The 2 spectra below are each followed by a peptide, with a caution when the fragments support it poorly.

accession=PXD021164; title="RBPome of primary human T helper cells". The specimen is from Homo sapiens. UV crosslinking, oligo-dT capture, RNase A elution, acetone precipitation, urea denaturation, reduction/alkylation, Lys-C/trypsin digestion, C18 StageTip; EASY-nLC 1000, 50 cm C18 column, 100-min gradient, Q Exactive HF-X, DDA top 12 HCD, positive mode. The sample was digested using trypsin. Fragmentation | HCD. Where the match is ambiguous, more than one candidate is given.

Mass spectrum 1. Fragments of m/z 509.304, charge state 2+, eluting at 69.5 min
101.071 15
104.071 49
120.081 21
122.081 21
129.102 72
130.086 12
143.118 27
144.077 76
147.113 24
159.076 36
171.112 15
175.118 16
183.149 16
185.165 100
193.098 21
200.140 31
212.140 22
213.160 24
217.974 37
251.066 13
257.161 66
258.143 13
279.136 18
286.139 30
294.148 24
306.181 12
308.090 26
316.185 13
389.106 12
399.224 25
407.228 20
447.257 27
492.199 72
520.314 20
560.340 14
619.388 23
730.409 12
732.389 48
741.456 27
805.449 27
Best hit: IVE(cam)VLLM(ox)K (prob. 0.80); else (cam)-IVEVLLM(ox)K (prob. 0.10)
Same sequence; the site is what is uncertain.
Ions assigned (best match):
a2: 185.17
y1-H2O: 129.10
y6: 805.45
b3: 399.22
y1: 147.11
y2: 294.15
b2: 213.16
y5: 619.39
y3: 407.23
y4: 520.31
y1-NH3: 130.09

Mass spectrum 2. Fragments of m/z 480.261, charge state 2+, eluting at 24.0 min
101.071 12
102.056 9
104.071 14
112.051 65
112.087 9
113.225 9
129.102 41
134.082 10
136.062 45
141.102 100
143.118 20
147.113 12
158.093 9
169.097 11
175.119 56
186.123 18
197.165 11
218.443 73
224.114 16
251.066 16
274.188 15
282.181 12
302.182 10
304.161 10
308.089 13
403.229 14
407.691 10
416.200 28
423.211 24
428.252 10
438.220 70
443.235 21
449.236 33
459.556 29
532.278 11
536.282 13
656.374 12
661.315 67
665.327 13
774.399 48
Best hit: (cam)-KLEEVER (prob. 0.80); else K(cam)LEEVER (prob. 0.05)
Same sequence; the site is what is uncertain.
Ions assigned (best match):
y5: 661.32
y1: 175.12
y6: 774.40
b1: 186.12
y3: 403.23
b2-NH3: 282.18
y4: 532.28
y2: 304.16
b3: 428.25
immonium R-NH3: 112.09
y1-NH3: 158.09
immonium E: 102.06